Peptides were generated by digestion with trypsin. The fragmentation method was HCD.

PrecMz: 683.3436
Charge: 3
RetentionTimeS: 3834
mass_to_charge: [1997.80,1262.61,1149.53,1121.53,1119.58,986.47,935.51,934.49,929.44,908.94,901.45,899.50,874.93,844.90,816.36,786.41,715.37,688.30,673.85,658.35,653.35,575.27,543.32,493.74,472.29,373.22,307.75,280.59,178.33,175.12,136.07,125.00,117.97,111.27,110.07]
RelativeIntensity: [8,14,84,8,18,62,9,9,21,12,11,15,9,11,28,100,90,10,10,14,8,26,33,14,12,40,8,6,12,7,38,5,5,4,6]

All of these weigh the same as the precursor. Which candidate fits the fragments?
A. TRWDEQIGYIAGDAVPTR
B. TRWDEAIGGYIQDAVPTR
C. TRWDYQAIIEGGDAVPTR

A, i.e. TRWDEQIGYIAGDAVPTR. Matching the b and y ions to the spectrum gives 17 for A, 15 for B and 7 for C.

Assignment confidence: 99%
Fragment annotation: 136.07 = immonium Y, 175.12 = y(1), 373.22 = y(3), 472.29 = y(4), 493.74 = b(8)(2+), 543.32 = y(5), 575.27 = b(9)(2+), 658.35 = y(6), 688.30 = b(5), 715.37 = y(7), 786.41 = y(8), 816.36 = b(6), 899.50 = y(9), 901.45 = a(7), 929.44 = b(7), 986.47 = b(8), 1119.58 = y(11), 1149.53 = b(9), 1262.61 = b(10)